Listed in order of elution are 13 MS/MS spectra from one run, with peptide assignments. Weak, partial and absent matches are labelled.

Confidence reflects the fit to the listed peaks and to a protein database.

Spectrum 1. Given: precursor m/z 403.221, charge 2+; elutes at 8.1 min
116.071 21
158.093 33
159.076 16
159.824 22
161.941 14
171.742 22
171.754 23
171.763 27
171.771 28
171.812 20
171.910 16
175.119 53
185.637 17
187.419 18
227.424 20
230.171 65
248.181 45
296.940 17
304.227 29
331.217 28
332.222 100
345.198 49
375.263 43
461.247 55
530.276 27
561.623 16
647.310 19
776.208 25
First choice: no confident match

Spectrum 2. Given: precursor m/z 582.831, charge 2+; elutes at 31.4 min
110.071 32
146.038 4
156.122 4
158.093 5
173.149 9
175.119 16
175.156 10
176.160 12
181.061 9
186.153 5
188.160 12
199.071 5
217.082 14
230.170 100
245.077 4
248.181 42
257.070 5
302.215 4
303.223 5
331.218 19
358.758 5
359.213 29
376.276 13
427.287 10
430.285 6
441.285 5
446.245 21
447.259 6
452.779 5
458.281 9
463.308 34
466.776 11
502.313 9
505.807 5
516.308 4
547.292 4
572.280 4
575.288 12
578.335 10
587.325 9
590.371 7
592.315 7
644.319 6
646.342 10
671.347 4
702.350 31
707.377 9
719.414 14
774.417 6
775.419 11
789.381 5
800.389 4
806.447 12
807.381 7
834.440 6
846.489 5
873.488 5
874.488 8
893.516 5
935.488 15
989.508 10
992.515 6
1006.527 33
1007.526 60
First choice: (+229.16)-TTSSLDRR (0.25) or (+229.16)-EVGVGFATR (0.05) or another sequence or form (0.70)
Fragment matches, assuming the first: cleaved tag 230.170 | y3 446.245 | b1 331.218 | y1 175.119 | b5 719.414 | a6 806.447 | b6 834.440 | y1-17 158.093 | a1 303.223

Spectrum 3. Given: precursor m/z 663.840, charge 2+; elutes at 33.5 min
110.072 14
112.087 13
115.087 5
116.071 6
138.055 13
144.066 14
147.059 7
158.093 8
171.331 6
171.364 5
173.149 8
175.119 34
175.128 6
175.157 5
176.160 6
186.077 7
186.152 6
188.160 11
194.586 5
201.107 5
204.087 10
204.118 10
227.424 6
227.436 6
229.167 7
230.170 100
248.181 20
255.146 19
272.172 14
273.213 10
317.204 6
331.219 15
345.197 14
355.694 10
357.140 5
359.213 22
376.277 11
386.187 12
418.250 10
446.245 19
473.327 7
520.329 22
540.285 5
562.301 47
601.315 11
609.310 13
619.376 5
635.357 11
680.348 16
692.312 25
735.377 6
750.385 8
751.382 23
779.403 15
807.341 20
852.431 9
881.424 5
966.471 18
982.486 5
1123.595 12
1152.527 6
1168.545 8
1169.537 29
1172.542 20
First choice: (+229.16)-ESMDDSGK(+229.16) (0.80) or another sequence or form (0.20)
Fragment matches: cleaved tag 230.170 | b4 692.312 | y3 520.329 | b1 359.213 | b5 807.341 | b2 446.245 | a1 331.219 | y4 635.357 | y1 376.277 | a2 418.250 | y5 750.385 | y6 881.424

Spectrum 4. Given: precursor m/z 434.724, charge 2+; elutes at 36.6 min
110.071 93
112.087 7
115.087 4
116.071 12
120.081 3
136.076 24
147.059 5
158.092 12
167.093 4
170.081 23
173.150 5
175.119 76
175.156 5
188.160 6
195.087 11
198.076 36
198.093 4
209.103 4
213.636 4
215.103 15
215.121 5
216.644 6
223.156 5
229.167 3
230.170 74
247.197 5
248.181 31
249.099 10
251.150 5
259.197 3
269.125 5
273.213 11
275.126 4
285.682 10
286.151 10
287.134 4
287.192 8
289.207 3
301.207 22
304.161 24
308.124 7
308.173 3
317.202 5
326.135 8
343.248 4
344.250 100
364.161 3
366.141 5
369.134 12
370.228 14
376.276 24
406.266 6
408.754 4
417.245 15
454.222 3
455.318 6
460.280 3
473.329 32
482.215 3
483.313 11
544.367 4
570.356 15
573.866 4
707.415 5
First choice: unknown

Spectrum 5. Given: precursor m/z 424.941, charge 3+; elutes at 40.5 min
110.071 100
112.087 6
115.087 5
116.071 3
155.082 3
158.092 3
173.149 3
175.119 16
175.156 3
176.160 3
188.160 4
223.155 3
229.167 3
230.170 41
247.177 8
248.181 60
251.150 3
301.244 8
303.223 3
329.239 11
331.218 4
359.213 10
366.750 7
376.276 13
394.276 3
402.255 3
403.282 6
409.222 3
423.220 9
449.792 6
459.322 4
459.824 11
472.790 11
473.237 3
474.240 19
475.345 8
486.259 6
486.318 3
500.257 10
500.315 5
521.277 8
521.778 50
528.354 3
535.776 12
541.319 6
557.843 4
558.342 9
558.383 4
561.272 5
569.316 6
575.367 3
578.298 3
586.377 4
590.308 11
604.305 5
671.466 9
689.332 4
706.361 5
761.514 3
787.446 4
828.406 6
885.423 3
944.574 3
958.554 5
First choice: unknown

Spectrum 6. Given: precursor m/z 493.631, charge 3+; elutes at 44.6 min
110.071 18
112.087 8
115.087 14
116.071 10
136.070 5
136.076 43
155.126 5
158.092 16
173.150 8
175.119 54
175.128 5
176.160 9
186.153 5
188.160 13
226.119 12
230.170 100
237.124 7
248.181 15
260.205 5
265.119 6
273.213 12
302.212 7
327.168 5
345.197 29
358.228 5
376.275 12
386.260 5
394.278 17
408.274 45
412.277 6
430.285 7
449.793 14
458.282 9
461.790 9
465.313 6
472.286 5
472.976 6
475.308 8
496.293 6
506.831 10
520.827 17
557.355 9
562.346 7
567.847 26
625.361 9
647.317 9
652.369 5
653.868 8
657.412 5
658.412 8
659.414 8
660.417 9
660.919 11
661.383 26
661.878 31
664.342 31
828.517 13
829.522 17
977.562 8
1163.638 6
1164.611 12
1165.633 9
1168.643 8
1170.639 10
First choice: (+229.16)-DLK(+229.16)PQTYR (0.60) or another sequence or form (0.40)
Fragment matches: cleaved tag 230.170 | y1 175.119 | b3(2+) 408.274 | imm. Y 136.076 | y5 664.342 | b1 345.197 | y7(2+) 567.847 | b5(2+) 520.827 | y1-17 158.092 | y5-17 647.317 | b2 458.282 | imm. R-17 112.087 | a2 430.285 | b6-18(2+) 562.346 | int PQT 327.168

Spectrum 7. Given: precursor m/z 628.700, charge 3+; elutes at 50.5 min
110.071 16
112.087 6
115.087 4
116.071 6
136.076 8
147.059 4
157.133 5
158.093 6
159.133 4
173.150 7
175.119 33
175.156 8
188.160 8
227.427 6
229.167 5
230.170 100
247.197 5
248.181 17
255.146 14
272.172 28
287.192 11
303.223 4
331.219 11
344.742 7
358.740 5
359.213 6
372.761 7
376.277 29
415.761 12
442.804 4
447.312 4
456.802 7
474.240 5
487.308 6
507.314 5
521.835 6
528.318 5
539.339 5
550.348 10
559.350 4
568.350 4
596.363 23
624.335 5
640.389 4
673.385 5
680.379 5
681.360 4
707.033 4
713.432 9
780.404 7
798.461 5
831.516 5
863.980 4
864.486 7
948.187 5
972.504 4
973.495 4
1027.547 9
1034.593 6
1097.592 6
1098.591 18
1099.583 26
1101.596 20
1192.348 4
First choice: [+229.1629]-EK[+229.1629]PVC[+71.0371]GTTYK[+229.1629] (0.80) or another sequence or form (0.20)
Fragment matches: cleaved tag 230.170 | y1 376.277 | a1 331.219 | imm. Y 136.076 | b4(2+) 456.802 | b1 359.213 | y5 798.461 | b2(2+) 358.740 | b8(2+) 673.385 | y2 539.339 | y6 972.504 | y3 640.389

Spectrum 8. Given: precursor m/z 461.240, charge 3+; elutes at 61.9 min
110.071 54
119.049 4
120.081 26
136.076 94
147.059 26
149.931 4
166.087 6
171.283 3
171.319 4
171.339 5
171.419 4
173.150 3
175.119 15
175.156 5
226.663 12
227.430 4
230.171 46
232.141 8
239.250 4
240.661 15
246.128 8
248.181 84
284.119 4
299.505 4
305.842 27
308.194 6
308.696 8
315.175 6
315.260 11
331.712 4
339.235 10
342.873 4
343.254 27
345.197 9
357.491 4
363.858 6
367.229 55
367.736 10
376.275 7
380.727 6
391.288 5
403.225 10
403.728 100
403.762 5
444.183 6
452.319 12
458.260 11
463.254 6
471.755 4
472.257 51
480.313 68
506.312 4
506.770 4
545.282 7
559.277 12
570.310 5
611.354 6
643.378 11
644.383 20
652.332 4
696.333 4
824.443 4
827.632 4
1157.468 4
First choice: unassigned

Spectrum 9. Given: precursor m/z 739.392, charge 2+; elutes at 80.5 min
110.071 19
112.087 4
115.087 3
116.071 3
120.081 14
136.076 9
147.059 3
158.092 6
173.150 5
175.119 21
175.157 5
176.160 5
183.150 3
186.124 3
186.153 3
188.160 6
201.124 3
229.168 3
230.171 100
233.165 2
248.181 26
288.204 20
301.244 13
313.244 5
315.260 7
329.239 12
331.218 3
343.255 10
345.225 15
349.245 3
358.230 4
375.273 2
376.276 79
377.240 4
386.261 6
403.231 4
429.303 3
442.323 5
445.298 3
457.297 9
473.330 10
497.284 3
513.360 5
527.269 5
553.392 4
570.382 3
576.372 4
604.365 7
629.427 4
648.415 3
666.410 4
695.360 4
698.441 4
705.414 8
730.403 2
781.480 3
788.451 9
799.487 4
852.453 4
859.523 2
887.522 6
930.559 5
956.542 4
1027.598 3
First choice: no reliable match

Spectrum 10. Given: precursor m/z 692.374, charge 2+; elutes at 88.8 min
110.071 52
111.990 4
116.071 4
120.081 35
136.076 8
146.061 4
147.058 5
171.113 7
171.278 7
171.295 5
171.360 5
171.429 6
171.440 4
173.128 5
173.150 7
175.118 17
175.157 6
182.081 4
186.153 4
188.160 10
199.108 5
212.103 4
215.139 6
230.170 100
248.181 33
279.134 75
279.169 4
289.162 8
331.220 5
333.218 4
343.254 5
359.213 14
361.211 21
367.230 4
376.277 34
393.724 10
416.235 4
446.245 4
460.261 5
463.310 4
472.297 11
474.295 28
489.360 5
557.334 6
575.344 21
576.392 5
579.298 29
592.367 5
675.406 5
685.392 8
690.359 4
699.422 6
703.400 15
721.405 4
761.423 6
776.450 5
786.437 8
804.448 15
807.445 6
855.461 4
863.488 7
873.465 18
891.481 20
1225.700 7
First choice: unknown

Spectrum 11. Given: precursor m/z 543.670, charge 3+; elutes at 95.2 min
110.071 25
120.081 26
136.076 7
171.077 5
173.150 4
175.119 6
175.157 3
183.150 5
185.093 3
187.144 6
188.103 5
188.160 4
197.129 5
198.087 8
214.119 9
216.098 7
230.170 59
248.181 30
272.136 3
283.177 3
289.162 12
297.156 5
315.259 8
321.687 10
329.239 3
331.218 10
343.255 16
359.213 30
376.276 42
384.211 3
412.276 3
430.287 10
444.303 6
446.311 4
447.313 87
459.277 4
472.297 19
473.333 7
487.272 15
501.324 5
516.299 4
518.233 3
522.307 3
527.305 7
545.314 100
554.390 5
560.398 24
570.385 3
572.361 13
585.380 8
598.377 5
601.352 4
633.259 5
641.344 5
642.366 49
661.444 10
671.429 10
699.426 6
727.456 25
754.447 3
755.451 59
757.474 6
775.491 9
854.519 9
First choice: (+229.16)-LSDPIVNTLAK(+229.16) (0.99)
Molecular formula: C68[13C]8H131N15[15N]2O21 | Explained intensity: 62%
Fragment matches: b3 545.314 | y2 447.313 | b5 755.451 | cleaved tag 230.170 | b4 642.366 | y1 376.276 | a5 727.456 | y3 560.398 | b1 343.255 | b2 430.287 | y4 661.444 | b6 854.519 | int VN 214.119 | y5 775.491 | int NT-18 198.087 | a1 315.259 | int NT 216.098 | b3-18 527.305 | y5-18 757.474 | int NT-28 188.103 | b2-18 412.276

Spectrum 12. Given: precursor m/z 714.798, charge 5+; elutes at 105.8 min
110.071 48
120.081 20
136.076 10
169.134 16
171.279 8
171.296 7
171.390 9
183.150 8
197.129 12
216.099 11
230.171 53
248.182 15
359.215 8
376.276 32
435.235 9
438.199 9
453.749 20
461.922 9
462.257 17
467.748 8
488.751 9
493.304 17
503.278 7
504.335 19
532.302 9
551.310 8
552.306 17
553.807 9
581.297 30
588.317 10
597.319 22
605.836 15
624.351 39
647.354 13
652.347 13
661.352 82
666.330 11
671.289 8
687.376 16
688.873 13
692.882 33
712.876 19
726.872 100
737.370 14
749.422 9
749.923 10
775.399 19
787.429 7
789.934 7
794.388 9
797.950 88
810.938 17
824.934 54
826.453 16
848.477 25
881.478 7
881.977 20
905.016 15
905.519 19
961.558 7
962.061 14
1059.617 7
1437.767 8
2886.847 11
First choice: unidentified

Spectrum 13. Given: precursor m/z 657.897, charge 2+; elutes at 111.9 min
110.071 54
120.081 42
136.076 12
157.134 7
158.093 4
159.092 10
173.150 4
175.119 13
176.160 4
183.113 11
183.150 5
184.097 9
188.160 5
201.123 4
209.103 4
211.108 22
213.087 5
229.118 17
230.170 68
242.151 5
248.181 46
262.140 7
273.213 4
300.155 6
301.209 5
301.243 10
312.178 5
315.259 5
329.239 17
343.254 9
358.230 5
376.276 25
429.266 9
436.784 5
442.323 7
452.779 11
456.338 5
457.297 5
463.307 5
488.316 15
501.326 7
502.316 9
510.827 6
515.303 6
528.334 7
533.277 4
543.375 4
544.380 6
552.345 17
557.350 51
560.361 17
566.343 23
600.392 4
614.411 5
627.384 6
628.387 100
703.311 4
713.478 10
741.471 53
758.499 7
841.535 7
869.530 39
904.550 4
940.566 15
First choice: none found

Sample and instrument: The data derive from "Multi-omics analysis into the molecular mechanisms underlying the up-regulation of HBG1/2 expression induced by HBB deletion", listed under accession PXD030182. Biological source: Homo sapiens. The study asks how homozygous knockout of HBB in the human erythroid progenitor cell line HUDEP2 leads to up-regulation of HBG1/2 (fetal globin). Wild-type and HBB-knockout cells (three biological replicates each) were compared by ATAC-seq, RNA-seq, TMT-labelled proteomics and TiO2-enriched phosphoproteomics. FASP trypsin digestion, 6-plex TMT labelling, HPLC peptide fractionation, TiO2 phosphopeptide enrichment; nano-LC (EASY-nLC 1000) C18 gradient with formic acid/acetonitrile, Orbitrap Exploris 480, DDA top-15 HCD. Recorded for this sample: strain: HUDEP2; material: cells; mixed conditions: wild type and HBB knockout. Enzymatic digestion was performed using trypsin. Fragment ions were generated by HCD.